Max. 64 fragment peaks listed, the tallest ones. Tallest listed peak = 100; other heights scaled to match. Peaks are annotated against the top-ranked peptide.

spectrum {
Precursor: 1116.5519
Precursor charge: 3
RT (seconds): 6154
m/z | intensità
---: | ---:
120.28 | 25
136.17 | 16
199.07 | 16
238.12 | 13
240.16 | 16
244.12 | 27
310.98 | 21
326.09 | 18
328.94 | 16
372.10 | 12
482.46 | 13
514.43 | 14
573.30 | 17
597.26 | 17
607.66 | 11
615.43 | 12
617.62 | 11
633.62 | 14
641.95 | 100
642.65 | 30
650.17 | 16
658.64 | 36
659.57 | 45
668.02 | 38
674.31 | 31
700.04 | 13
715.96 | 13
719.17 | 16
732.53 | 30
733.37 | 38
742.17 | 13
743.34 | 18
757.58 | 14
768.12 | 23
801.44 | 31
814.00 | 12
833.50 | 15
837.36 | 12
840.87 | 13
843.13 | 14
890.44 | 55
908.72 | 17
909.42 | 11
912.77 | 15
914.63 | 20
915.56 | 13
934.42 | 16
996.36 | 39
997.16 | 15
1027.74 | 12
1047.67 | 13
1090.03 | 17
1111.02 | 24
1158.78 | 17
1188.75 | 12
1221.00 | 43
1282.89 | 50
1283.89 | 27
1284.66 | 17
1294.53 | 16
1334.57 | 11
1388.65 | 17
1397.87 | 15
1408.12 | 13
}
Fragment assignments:
- y2, 244.12
- y5, 615.43
- y6, 801.44
- y7, 914.63
- y8, 1027.74
- y8²⁺, 514.43
- y11, 1282.89
- y11²⁺, 641.95
- y12, 1397.87
- y17²⁺, 934.42
- y22²⁺, 1221.00
- y23²⁺, 1294.53
- y25²⁺, 1388.65
- b4, 573.30
- b5, 674.31
- b11, 1334.57
- b11²⁺, 668.02
- b6-H2O, 743.34
- b7-H2O, 890.44
- a6, 733.37
- immonium F, 120.28
- immonium Y, 136.17
- y7 M+1, 915.56
- y11 M+1, 1283.89
Best match: [+27.9949]-MYIHTSFPNNTFALGLDDPGTILWQDKPK 65%

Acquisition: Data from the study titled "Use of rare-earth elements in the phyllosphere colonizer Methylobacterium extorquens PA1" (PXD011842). Sample organism: Methylorubrum extorquens PA1. Conditions of this sample: strain: PA1; material: bacterial cells. enzyme=trypsin. Fragmentation was carried out by HCD, with Orbitrap Fusion as the instrument. Fragment tolerance: 0.5 m/z.